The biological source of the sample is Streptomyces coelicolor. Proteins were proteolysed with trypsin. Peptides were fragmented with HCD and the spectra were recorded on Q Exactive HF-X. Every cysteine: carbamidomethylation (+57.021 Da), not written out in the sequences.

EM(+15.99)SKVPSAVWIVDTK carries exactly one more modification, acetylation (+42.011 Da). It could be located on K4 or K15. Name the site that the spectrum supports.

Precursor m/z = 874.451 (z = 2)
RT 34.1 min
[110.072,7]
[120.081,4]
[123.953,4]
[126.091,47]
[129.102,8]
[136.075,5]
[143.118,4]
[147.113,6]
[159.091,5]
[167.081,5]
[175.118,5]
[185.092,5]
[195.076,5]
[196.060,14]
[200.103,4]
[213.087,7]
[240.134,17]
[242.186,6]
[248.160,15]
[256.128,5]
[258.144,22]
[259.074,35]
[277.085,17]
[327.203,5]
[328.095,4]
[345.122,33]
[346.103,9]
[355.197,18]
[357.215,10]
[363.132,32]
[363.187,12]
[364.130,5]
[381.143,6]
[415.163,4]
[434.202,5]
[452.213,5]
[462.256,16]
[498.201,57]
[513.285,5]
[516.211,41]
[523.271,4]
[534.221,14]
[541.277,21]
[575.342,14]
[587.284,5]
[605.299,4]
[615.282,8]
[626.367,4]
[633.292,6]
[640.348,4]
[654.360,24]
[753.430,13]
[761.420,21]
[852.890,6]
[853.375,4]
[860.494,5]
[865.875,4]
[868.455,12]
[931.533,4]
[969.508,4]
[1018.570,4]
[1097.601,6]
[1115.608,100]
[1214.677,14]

Judged by y4 at 462.256, y6 at 761.420 and y10 at 1115.608, the fit is to K4 and not to K15. Answer: K4 (EM(+15.99)SK(+42.01)VPSAVWIVDTK).

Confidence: confident, 99%
Fragment assignments: 147.113 -> y1, 248.160 -> y2, 363.187 -> y3, 462.256 -> y4, 575.342 -> y5, 761.420 -> y6, 860.494 -> y7, 931.533 -> y8, 1115.608 -> y10, 1214.677 -> y11, 277.085 -> b2, 534.221 -> b4, 633.292 -> b5, 587.284 -> b10++, 129.102 -> y1-H2O, 1097.601 -> y10-H2O, 213.087 -> b2-CH4SO, 259.074 -> b2-H2O, 346.103 -> b3-H2O, 516.211 -> b4-H2O, 615.282 -> b5-H2O, 605.299 -> a5, 167.081 -> internal-PS-H2O, 185.092 -> internal-PS, 240.134 -> internal-SK(+42.01)-H2O, 256.128 -> internal-PSA, 258.144 -> internal-SK(+42.01), 355.197 -> internal-VPSA, 357.215 -> internal-SK(+42.01)V, 541.277 -> internal-PSAVW, 654.360 -> internal-PSAVWI, 126.091 -> Imm-K(ac)-NH3, 143.118 -> Imm-K(ac), 159.091 -> Imm-W